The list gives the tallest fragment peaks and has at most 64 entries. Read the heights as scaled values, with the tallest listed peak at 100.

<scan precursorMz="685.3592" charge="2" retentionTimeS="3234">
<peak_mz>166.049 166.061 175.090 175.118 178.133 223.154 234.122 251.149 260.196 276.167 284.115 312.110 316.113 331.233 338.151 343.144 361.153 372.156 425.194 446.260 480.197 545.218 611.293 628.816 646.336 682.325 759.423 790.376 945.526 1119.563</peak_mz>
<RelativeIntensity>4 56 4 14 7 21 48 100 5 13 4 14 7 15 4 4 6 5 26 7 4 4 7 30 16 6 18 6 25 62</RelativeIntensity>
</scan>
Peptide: IHC[Propionamide]SVLAEDAIK (confidence 0.90)
PTMs: propionamide on C3; Elemental formula: C59H100N16O19S; Calculated monoisotopic mass: 1368.7071 Da; Intensity explained: 68%; Cleavages seen: 8 of 11; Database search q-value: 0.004; Order not shown by the fragments: S4-V5, A7-E8, I11-K12
Fragment ions:
  223.15 a2
  251.15 b2
  260.20 y2
  284.12 int(HC[Propionamide]-CO)
  312.11 int(HC[Propionamide])
  316.11 int(AED)
  331.23 y3
  343.14 int(C[Propionamide]SV-H2O)
  361.15 int(C[Propionamide]SV)
  425.19 b3
  446.26 y4
  611.29 b5
  628.82 y11(2+)
  646.34 y6
  759.42 y7
  945.53 y9
  1119.56 y10

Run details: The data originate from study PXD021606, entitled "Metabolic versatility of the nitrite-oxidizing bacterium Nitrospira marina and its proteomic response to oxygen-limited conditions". The sample analysed here came from Nitrospira marina Nb-295. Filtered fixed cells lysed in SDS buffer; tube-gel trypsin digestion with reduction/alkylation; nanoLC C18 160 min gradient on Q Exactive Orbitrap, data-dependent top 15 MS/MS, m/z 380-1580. The sample: strain: Nb-295; material: cells. Digested with trypsin. The data come from Q Exactive.